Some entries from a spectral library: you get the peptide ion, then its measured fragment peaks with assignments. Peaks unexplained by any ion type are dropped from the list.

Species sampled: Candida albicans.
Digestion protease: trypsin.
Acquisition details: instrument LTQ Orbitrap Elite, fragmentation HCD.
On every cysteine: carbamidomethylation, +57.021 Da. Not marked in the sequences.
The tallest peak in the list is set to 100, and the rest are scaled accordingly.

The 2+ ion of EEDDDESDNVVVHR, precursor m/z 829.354
102.06 19 a1
110.07 13 H immonium
175.12 76 y1
231.06 18 int(DD)
231.10 43 a2
241.08 47 b2-H2O
245.08 16 int(ED)
259.09 19 b2
312.18 100 y2
346.09 22 int(DDD)
356.11 24 b3-H2O
411.25 92 y3
471.14 16 b4-H2O
510.32 72 y4
586.17 21 b5-H2O
609.39 19 y5
723.43 46 y6
820.35 17 precursor-H2O(2+)
838.46 35 y7
925.49 84 y8
1054.53 33 y9
1169.56 24 y10
1284.59 17 y11
1399.62 27 y12
Estimated probability: 99%